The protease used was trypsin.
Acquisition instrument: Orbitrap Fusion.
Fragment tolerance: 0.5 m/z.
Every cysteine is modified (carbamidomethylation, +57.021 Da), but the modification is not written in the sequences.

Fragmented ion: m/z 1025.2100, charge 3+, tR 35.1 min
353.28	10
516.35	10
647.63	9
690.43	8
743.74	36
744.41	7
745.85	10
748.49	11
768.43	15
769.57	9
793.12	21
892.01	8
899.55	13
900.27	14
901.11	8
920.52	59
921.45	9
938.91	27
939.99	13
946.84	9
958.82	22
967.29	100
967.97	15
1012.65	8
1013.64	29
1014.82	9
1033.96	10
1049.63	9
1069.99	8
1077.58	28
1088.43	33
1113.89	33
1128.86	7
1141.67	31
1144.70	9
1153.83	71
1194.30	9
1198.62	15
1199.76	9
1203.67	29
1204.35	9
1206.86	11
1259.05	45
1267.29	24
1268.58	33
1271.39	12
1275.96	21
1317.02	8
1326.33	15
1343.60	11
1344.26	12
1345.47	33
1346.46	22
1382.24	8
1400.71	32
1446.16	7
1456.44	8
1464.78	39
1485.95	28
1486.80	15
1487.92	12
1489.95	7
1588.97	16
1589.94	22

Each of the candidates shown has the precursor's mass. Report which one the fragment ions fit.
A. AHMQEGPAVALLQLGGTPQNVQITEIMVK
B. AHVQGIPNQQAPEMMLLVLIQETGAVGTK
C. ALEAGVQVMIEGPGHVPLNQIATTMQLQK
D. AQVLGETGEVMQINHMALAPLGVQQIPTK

Candidate C, ALEAGVQVMIEGPGHVPLNQIATTMQLQK. Tally of matched b and y ions: 3 for A, 3 for B, 28 for C and 0 for D.

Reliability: almost certain, 99%
Marked peaks:
mz,ion
967.29,y_18^2
1153.83,y_21^2
920.52,y_8
743.74,y_13^2
1345.47,y_25^2
1088.43,y_20^2
1400.71,b_27^2
1141.67,b_11
1077.58,b_21^2
1485.95,y_13
938.91,y_17^2
1267.29,y_23^2
793.12,y_14^2
1588.97,b_16
768.43,b_8
1486.80,y_13 iso1
1198.62,b_12
900.27,b_18^2
899.55,b_9
748.49,y_6
745.85,b_15^2
516.35,y_4
1194.30,y_22-H2O^2
769.57,b_8 iso1
921.45,y_8 iso1
1144.70,y_10-NH3 or y_21-H2O^2
1199.76,b_12 iso1
1012.65,b_10
1317.02,y_24^2
1489.95,b_15